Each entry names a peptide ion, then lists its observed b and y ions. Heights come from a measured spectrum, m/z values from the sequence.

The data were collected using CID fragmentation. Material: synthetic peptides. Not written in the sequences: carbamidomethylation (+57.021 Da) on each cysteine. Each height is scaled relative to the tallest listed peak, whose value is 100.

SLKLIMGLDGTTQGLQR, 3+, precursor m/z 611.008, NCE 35
175.12 6 = y1
201.12 3 = b2
278.20 1 = b5(2+)
301.17 4 = y5(2+)
303.18 30 = y2
329.22 5 = b3
351.70 15 = y6(2+)
372.23 1 = b7(2+)
402.22 6 = y7(2+)
416.26 18 = y3
428.77 18 = b8(2+)
430.73 14 = y8(2+)
442.30 6 = b4
473.28 100 = y4
486.28 21 = b9(2+)
488.25 25 = y9(2+)
514.79 7 = b10(2+)
544.79 4 = y10(2+)
555.39 33 = b5
565.32 22 = b11(2+)
573.30 24 = y11(2+)
601.34 82 = y5
615.84 4 = b12(2+)
638.82 23 = y12(2+)
679.87 71 = b13(2+)
686.43 34 = b6
695.36 5 = y13(2+)
702.39 51 = y6
708.38 23 = b14(2+)
743.45 25 = b7
751.90 8 = y14(2+)
764.92 53 = b15(2+)
803.44 15 = y7
815.95 14 = y15(2+)
828.95 85 = b16(2+)
856.53 34 = b8
860.46 16 = y8
872.49 2 = y16(2+)
971.56 23 = b9
975.49 17 = y9
1028.58 5 = b10
1088.57 1 = y10
1129.63 7 = b11
1145.59 1 = y11
1230.68 5 = b12
1415.76 1 = b14
1528.84 1 = b15

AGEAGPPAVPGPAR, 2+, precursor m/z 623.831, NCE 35
246.16 1 = y2
258.11 5 = b3
329.15 5 = b4
334.20 1 = y7(2+)
343.21 1 = y3
382.72 1 = y8(2+)
386.17 10 = b5
400.23 2 = y4
431.25 64 = y9(2+)
459.76 5 = y10(2+)
483.22 3 = b6
495.28 6 = y11(2+)
497.28 100 = y5
559.80 2 = y12(2+)
580.27 1 = b7
588.31 1 = y13(2+)
596.35 10 = y6
651.31 8 = b8
667.39 2 = y7
750.38 78 = b9
764.44 9 = y8
847.43 1 = b10
861.49 49 = y9
904.45 1 = b11
918.52 26 = y10
989.55 4 = y11
1072.54 2 = b13
1118.60 1 = y12

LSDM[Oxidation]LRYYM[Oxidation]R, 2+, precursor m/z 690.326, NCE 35
201.12 1 = b2
316.15 1 = b3
322.15 4 = y2
448.22 4 = b7(2+)
459.24 2 = y6(2+)
463.19 3 = b4
485.22 3 = y3
532.75 100 = y7(2+)
576.27 9 = b5
590.27 15 = y8(2+)
603.27 5 = b9(2+)
633.78 4 = y9(2+)
648.28 17 = y4
732.37 7 = b6
804.38 1 = y5
895.43 4 = b7
917.47 5 = y6
1058.50 4 = b8
1064.50 1 = y7
1205.53 12 = b9

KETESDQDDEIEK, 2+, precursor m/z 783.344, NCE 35
258.14 22 = b2
276.16 19 = y2
359.19 6 = b3
374.67 1 = y6(2+)
389.24 23 = y3
467.19 1 = b8(2+)
488.24 16 = b4
496.21 1 = y8(2+)
518.28 64 = y4
575.27 8 = b5
589.23 2 = b10(2+)
604.25 1 = y10(2+)
633.31 86 = y5
645.77 7 = b11(2+)
690.29 95 = b6
710.29 3 = b12(2+)
719.30 12 = y12(2+)
748.34 33 = y6
818.35 9 = b7
876.39 90 = y7
933.38 87 = b8
991.42 36 = y8
1048.41 94 = b9
1078.45 94 = y9
1177.45 46 = b10
1207.50 33 = y10
1290.53 73 = b11
1308.54 100 = y11
1419.58 76 = b12
1437.59 76 = y12

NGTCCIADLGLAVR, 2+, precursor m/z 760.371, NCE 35
273.12 3 = b3
274.19 5 = y2
345.22 23 = y3
372.22 8 = y7(2+)
433.15 4 = b4
458.31 16 = y4
464.28 4 = y9(2+)
515.33 76 = y5
544.30 1 = y10(2+)
593.18 9 = b5
624.32 27 = y11(2+)
628.41 48 = y6
674.84 22 = y12(2+)
706.26 36 = b6
743.44 72 = y7
814.48 100 = y8
892.33 19 = b8
927.56 28 = y9
1005.41 19 = b9
1062.43 10 = b10
1087.59 45 = y10
1175.52 10 = b11
1246.56 11 = b12
1247.62 24 = y11
1348.67 1 = y12

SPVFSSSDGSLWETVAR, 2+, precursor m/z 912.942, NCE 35
284.16 7 = b3
345.22 10 = y3
431.23 25 = b4
446.27 32 = y4
481.26 1 = y8(2+)
518.26 15 = b5
567.28 1 = y10(2+)
575.31 55 = y5
605.29 7 = b6
610.80 2 = y11(2+)
692.33 6 = b7
697.83 3 = y13(2+)
761.39 97 = y6
771.37 26 = y14(2+)
807.35 47 = b8
820.90 14 = y15(2+)
864.37 9 = b9
869.43 12 = y16(2+)
874.48 48 = y7
951.41 8 = b10
961.51 33 = y8
1018.53 87 = y9
1064.49 20 = b11
1133.56 55 = y10
1220.59 69 = y11
1250.57 22 = b12
1307.62 75 = y12
1379.61 23 = b13
1394.65 100 = y13
1480.66 4 = b14
1541.72 50 = y14
1579.73 12 = b15
1640.79 8 = y15
1650.76 9 = b16

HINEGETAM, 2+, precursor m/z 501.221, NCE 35
150.06 17 = y1
221.10 11 = y2
251.15 1 = b2
276.13 1 = b5(2+)
322.14 16 = y3
340.65 1 = b6(2+)
365.19 2 = b3
391.18 13 = b7(2+)
426.70 86 = b8(2+)
451.19 2 = y4
494.24 3 = b4
508.21 1 = y5
551.26 1 = b5
637.25 2 = y6
680.30 31 = b6
751.29 1 = y7
781.35 26 = b7
852.38 100 = b8

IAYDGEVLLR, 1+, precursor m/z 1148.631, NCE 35
348.19 1 = b3
401.29 2 = y3
463.22 1 = b4
500.36 16 = y4
520.24 1 = b5
629.40 1 = y5
649.28 1 = b6
686.42 100 = y6
748.35 3 = b7
801.45 4 = y7
861.44 2 = b8
964.51 2 = y8
974.52 1 = b9
1035.55 1 = y9

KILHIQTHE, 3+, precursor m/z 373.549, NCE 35
148.06 15 = y1
178.14 1 = b3(2+)
242.19 3 = b2
246.67 4 = b4(2+)
257.62 1 = y4(2+)
285.12 3 = y2
303.21 3 = b5(2+)
314.16 44 = y5(2+)
355.27 1 = b3
367.24 1 = b6(2+)
382.69 12 = y6(2+)
386.17 9 = y3
417.76 1 = b7(2+)
439.23 30 = y7(2+)
486.29 9 = b8(2+)
492.33 15 = b4
495.77 100 = y8(2+)
514.23 14 = y4
605.41 1 = b5
627.31 11 = y5
733.47 1 = b6
764.37 2 = y6
834.52 1 = b7
877.45 1 = y7

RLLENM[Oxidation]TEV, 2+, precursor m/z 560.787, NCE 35
247.13 2 = y2
270.19 2 = b2
348.18 3 = y3
383.28 5 = b3
387.20 1 = b6(2+)
437.73 6 = b7(2+)
495.21 2 = y4
502.25 100 = b8(2+)
512.32 10 = b4
609.25 4 = y5
626.36 2 = b5
738.30 3 = y6
773.40 6 = b6
851.38 1 = y7
874.45 10 = b7
964.47 1 = y8
1003.49 11 = b8

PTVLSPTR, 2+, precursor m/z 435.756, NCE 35
175.12 1 = y1
199.11 30 = b2
276.17 1 = y2
287.17 1 = y5(2+)
298.18 22 = b3
336.71 1 = y6(2+)
373.22 22 = y3
387.23 1 = y7(2+)
411.26 28 = b4
460.25 81 = y4
498.29 8 = b5
573.34 88 = y5
595.34 1 = b6
672.40 100 = y6
696.39 1 = b7
773.45 24 = y7